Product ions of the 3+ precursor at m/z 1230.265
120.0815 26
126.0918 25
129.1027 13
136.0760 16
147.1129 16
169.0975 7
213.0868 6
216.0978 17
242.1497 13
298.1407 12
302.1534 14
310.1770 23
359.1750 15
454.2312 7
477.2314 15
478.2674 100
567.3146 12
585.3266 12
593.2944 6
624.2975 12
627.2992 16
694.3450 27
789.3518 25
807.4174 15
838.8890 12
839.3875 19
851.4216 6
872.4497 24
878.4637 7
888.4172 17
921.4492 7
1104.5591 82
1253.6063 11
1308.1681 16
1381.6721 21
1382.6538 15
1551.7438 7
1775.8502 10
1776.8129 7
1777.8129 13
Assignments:
imm F: 120.0815
y1-H2O: 129.1027
imm Y: 136.0760
y1: 147.1129
internal PA: 169.0975
internal DP: 213.0868
internal NT: 216.0978
internal PEA: 298.1407
b2: 302.1534
y2: 310.1770
b3: 359.1750
y4: 478.2674
y5: 593.2944
internal PEAITD: 627.2992
y6: 694.3450
b15++: 789.3518
y7: 807.4174
b16++: 838.8890
b16++ 13C: 839.3875
y8: 878.4637
b17++: 888.4172
y10: 1104.5591
y13: 1381.6721
b17: 1775.8502
Candidate peptides:
1. (ac)-MKGYSFGHPSSVAGEVVFNTGLGGYPEAITDPAYK: 90%
Elemental formula: C168H246N40O52S; Source protein: Carbamoyl-phosphate synthase [ammonia], mitochondrial (CPS1, P31327); Precursor neutral mass: 3687.773 Da; Order taken from the database: M1-K2, Y4-E15, F18-L22, G23-Y25, P26-E27, P32-A33

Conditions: This sample is of Homo sapiens origin. Experimental condition: method: Q Exactive, LC-MS/MS. Digestion was done with trypsin. The fragments were produced by HCD.